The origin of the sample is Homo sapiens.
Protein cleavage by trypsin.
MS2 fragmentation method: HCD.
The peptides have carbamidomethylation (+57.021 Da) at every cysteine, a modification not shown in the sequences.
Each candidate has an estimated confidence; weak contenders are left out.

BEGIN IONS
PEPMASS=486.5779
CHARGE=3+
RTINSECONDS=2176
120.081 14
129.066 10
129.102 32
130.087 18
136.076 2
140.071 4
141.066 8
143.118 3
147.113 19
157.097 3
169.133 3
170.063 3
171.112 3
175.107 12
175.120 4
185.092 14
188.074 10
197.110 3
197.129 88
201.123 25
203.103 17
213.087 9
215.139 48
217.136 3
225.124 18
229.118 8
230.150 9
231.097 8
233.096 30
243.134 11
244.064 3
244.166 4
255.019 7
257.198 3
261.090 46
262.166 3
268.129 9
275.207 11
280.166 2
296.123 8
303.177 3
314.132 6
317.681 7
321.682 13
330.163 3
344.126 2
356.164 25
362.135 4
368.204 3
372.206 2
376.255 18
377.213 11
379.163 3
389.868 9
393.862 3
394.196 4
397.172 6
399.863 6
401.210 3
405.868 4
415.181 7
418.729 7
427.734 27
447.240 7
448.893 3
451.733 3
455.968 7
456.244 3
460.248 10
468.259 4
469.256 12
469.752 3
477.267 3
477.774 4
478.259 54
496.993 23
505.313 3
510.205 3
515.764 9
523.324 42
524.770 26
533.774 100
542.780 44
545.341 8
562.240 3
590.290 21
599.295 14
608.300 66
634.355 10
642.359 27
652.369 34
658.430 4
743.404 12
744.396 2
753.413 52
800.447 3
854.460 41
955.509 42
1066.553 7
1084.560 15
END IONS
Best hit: Q(deam)LMETTTEFTKK
Estimated confidence: almost certain, 99%
PTMs: deamidation on Q1
Monoisotopic mass: 1456.7119 Da
Intensity explained: 67%
Bond coverage: 10 of 11
Protein: Coiled-coil domain-containing protein 90B, mitochondrial (CCDC90B, Q9GZT6)
Protein positions: 187-198
Taxon: Homo sapiens
Measured neutral mass: 1456.712 Da
Order not fixed by the main ion series: Q1-L2
Annotation: y1 +K 147.113, y2 +K 275.207, y3 +T 376.255, y4 +F 523.324, y4++ 262.166, y5 +E 652.369, y6 +T 753.413, y6++ 377.213, y7 +T 854.460, y7++ 427.734, y8 +T 955.509, y8++ 478.259, y9 +E 1084.560, y9++ 542.780, y10++ +M 608.300, y10+++ 405.868, b2 +Q(deam)L 243.134, y1-H2O 129.102, y1-NH3 130.087, y2-H2O 257.198, y4-H2O 505.313, y5-H2O 634.355, y5-H2O++ 317.681, y6-H2O++ 368.204, y7-H2O++ 418.729, y8-H2O++ 469.256, y9-H2O++ 533.774, y10-H2O++ 599.295, b2-H2O 225.124, b3-H2O 356.164, a2 215.139, internal TT-CO 175.107, internal TT-H2O 185.092, internal TT 203.103, internal ET-H2O 213.087, internal TK 230.150, internal ET 231.097, internal ME-CO 233.096, internal ME 261.090, internal MET-H2O 344.126, internal MET 362.135, F immonium 120.081